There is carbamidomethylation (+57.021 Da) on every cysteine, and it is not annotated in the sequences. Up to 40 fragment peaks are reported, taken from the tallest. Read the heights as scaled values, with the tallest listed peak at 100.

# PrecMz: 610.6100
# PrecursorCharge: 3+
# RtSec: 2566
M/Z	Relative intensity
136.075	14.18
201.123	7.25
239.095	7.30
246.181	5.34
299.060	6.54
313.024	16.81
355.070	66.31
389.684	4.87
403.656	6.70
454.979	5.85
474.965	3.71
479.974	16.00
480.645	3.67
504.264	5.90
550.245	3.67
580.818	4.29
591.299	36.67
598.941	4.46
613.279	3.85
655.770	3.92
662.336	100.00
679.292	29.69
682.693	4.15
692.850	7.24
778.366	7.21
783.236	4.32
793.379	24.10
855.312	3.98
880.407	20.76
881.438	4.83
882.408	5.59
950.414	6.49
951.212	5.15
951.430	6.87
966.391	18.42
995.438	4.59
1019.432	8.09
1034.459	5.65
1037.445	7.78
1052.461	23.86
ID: ISSDFEVGDSMASEEVK
Estimated probability: 99%
Elemental formula: C76H120N18O32S | Error: +2.5 ppm | Intensity explained: 56% | Bonds covered: 11 of 16 | Observed mass: 1828.808 Da
Explained peaks: 246.181 is y2 | 504.264 is y4 | 591.299 is y5 | 662.336 is y6 | 793.379 is y7 | 880.407 is y8 | 995.438 is y9 | 1052.461 is y10 | 201.123 is b2 | 550.245 is b5 | 679.292 is b6 | 778.366 is b7 | 950.414 is b9 | 1037.445 is b10 | 1034.459 is y10-H2O | 1019.432 is b10-H2O

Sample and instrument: The sample comes from Homo sapiens. Enzymatic digestion was performed using trypsin. These are HCD spectra.